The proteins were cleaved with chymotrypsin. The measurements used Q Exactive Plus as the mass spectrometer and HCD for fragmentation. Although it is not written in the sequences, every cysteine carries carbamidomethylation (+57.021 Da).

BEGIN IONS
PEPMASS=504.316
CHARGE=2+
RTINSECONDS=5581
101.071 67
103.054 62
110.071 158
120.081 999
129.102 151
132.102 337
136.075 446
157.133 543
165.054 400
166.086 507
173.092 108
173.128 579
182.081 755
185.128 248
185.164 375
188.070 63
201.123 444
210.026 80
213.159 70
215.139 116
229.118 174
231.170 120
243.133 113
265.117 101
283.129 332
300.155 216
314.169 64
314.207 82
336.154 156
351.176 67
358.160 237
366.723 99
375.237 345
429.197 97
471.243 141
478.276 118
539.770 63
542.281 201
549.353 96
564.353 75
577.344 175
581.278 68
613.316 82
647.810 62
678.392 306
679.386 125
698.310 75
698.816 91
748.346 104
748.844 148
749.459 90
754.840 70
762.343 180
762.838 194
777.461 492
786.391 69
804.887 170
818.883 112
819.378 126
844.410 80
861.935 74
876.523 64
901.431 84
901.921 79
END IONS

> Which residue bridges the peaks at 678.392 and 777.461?
The gap is 99.069, which matches valine (V), residue mass 99.068.

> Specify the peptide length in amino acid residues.
It contains 9 residues.

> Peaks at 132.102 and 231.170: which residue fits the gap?
The gap comes to 99.068. The residue that fits is valine (V), residue mass 99.068.

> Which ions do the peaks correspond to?
132.102: y(1) +L, 231.170: y(2) +V, 201.123: b(2) +SL, 314.207: b(3) +L, 564.353: b(5) +LH, 678.392: b(6) +N, 777.461: b(7) +V, 876.523: b(8) +V, 213.159: y(2)-H2O, 173.128: a(2), 351.176: internal HNV, 478.276: internal LLHN, 110.071: H immonium

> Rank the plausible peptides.
1) SLLLHNVVL, probability 0.99